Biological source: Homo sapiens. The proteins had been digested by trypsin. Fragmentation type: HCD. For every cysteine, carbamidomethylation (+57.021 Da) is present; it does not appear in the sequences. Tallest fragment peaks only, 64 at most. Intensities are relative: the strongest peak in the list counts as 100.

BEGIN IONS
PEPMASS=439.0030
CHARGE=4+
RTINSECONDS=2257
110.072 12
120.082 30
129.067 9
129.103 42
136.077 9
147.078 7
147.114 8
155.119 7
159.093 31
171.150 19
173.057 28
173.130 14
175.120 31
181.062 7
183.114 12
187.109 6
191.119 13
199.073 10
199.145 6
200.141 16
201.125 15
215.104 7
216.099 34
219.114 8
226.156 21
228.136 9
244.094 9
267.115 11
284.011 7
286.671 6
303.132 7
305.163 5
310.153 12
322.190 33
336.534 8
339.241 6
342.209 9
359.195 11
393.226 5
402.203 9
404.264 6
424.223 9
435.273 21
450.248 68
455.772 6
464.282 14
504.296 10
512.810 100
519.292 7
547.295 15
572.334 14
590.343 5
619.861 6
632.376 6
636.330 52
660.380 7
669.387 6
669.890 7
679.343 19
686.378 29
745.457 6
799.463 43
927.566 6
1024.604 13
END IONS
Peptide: ISSQVVDPKLNHIFR
Chance of being right: 99%
Alternative assignments: none
PTMs: none
Elemental formula: C79H129N23O22
Monoisotopic mass: 1751.9683 Da
Matched intensity: 58%
Precursor neutral mass: 1751.983 Da
Explained peaks: 175.120 [y1 +R]; 322.190 [y2 +F]; 435.273 [y3 +I]; 572.334 [y4 +H]; 286.671 [y4(2+)]; 686.378 [y5 +N]; 799.463 [y6 +L]; 927.566 [y7 +K]; 464.282 [y7(2+)]; 1024.604 [y8 +P]; 512.810 [y8(2+)]; 342.209 [y8(3+)]; 619.861 [y10(2+) +VD]; 669.387 [y11(2+) +V]; 201.125 [b2 +IS]; 305.163 [y2-NH3]; 455.772 [y7-NH3(2+)]; 504.296 [y8-NH3(2+)]; 660.380 [y11-H2O(2+)]; 183.114 [b2-H2O]; 173.130 [a2]; 171.150 [int VV-CO]; 187.109 [int VD-CO]; 199.145 [int VV]; 200.141 [int QV-CO]; 215.104 [int VD]; 216.099 [int SQ]; 226.156 [int PK]; 228.136 [int QV]; 303.132 [int SSQ]; 339.241 [int PKL]; 402.203 [int SSQV]; 590.343 [int PKLNH]; 110.072 [H immonium]; 120.082 [F immonium]; 669.890 [y11(2+) 13C]